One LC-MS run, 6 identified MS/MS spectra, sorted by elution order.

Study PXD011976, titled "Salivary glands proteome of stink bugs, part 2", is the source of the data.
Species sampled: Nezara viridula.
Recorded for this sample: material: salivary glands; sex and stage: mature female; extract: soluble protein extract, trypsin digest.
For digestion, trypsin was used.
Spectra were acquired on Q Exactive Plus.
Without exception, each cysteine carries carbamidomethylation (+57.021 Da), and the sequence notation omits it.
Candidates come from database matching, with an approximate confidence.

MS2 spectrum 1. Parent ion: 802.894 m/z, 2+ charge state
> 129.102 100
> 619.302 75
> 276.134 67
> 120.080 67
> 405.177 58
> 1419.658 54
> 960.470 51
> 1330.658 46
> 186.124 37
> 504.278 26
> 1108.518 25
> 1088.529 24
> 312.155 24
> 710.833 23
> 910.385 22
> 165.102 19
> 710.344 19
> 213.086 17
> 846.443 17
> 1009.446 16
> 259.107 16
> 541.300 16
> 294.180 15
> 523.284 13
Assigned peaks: 294.180 y2 +FK; 910.385 y7; 1009.446 y8 +V; 1108.518 y9 +V; 1419.658 y12 +PDV; 710.344 y12(2+); 186.124 b2 +GK; 129.102 y1-H2O; 312.155 int. PDV; 120.080 Imm-F
Peptide call: GKPDVVVNEDEEFK (fairly confident, 90%)
Calculated mass: 1603.7730 Da
Matched intensity: 45%

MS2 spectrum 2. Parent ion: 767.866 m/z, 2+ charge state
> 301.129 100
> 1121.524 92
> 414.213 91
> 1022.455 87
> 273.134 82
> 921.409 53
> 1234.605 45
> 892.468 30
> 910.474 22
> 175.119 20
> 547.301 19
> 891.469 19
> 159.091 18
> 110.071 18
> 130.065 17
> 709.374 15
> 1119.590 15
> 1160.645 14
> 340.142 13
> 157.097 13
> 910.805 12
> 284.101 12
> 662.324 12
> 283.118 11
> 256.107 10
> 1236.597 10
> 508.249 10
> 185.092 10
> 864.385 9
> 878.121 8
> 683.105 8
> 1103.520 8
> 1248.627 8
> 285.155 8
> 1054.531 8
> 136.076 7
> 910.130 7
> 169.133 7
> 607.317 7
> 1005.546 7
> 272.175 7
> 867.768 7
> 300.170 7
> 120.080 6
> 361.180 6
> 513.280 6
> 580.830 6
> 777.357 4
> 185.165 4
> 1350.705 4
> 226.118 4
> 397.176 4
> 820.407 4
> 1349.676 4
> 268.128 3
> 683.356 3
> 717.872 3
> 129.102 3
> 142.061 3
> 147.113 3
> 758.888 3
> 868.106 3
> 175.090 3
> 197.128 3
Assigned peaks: 175.119 y1 +R; 547.301 y4 +MQI; 662.324 y5 +D; 777.357 y6 +D; 864.385 y7 +S; 921.409 y8 +G; 1022.455 y9 +T; 1121.524 y10 +V; 1234.605 y11 +I; 301.129 b2 +NW; 414.213 b3 +I; 513.280 b4 +V; 1103.520 y10-H2O; 283.118 b2-H2O; 284.101 b2-NH3; 273.134 a2; 272.175 int. WI-CO; 300.170 int. WI; 159.091 Imm-W
Peptide call: NWIVTGSDDMQIR (fairly confident, 90%)
Calculated mass: 1533.7246 Da
Matched intensity: 64%

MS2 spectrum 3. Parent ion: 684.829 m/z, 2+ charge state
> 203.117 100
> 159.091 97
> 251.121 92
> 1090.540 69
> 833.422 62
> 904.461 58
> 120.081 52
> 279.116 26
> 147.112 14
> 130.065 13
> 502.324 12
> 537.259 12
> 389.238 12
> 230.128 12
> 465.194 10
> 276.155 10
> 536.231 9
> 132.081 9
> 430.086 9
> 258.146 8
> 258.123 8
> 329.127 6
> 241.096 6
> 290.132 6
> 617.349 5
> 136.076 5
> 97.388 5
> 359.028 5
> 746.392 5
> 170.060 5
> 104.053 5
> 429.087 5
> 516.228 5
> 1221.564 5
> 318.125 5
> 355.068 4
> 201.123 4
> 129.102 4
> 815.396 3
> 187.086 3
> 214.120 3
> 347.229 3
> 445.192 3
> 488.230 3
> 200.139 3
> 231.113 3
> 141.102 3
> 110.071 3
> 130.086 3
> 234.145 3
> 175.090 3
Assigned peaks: 147.112 y1 +K; 276.155 y2 +E; 389.238 y3 +L; 502.324 y4 +L; 617.349 y5 +D; 746.392 y6 +E; 833.422 y7 +S; 904.461 y8 +A; 1090.540 y9 +W; 279.116 b2 +FM; 465.194 b3 +W; 536.231 b4 +A; 129.102 y1-H2O; 130.086 y1-NH3; 258.146 y2-H2O; 537.259 y9-NH3(2+); 251.121 a2; 230.128 int. WA-CO; 258.123 int. WA; 290.132 int. MW-CO; 318.125 int. MW; 445.192 int. SEDL; 104.053 Imm-M; 120.081 Imm-F; 159.091 Imm-W
Peptide call: FMWASEDLLEK (confident, 99%)
Calculated mass: 1367.6431 Da
Matched intensity: 73%

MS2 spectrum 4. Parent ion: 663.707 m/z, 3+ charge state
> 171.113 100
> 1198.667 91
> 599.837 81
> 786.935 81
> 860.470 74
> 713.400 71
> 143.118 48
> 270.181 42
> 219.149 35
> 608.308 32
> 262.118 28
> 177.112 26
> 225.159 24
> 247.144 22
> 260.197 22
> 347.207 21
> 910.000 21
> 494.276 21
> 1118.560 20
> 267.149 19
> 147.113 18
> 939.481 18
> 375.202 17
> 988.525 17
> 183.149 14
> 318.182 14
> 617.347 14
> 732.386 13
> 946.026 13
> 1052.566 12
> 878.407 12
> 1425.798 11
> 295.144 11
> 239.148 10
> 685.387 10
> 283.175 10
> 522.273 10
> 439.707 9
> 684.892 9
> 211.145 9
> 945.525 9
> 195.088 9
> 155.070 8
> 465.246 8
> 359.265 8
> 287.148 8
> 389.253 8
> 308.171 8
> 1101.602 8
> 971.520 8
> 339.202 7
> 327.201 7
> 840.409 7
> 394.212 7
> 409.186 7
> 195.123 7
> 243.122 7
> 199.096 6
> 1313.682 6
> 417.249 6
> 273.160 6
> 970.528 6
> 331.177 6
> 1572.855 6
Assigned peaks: 147.113 y1 +K; 260.197 y2 +L; 359.265 y3 +V; 617.347 y5 +EE; 860.470 y7 +KD; 988.525 y8 +Q; 1198.667 y10 +PI; 599.837 y10(2+); 684.892 y12(2+) +GL; 1425.798 y13 +G; 713.400 y13(2+); 1572.855 y14 +F; 786.935 y14(2+); 910.000 y16(2+) +VF; 945.525 y17(2+) +A; 171.113 b2 +VA; 270.181 b3 +V; 417.249 b4 +F; 970.528 y8-H2O; 143.118 a2; 389.253 a4; 183.149 int. LP-CO; 211.145 int. LP; 219.149 int. VF-CO; 247.144 int. VF; 262.118 int. FGG; 267.149 int. FF-CO; 295.144 int. FF; 318.182 int. AVF; 339.202 int. PIQ; 375.202 int. FGGL; 394.212 int. VFF; 409.186 int. FFGG; 465.246 int. AVFF; 685.387 y12(2+) 13C; 946.026 y17(2+) 13C
Peptide call: VAVFFGGLPIQKDEEVLK (confident, 99%)
Calculated mass: 1988.0983 Da
Matched intensity: 74%

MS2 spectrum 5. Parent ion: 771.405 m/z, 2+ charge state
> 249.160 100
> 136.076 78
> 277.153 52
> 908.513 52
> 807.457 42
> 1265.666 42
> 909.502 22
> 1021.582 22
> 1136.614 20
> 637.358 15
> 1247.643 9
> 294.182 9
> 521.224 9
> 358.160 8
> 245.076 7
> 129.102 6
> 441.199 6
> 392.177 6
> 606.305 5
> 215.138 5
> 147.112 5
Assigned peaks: 147.112 y1 +K; 294.182 y2 +F; 637.358 y5 +TEL; 807.457 y7 +GL; 908.513 y8 +T; 1021.582 y9 +L; 1136.614 y10 +D; 1265.666 y11 +E; 277.153 b2 +YL; 521.224 b4 +ED; 129.102 y1-H2O; 1247.643 y11-H2O; 249.160 a2; 215.138 int. LT; 245.076 int. ED; 358.160 int. LED; 136.076 Imm-Y
Peptide call: YLEDLTGLTELFK (fairly confident, 90%)
Calculated mass: 1540.8025 Da
Matched intensity: 93%

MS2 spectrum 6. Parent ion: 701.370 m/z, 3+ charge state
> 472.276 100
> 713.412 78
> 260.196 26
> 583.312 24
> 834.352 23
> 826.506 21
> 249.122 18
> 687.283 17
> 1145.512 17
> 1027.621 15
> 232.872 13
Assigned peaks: 260.196 y2 +IK; 472.276 y4 +PD; 713.412 y6 +LQ; 826.506 y7 +L; 834.352 b7; 583.312 y5-NH3; 249.122 a2
Peptide call: FELDEEALESLLLQPDIK (fairly confident, 90%)
Calculated mass: 2101.0831 Da
Matched intensity: 83%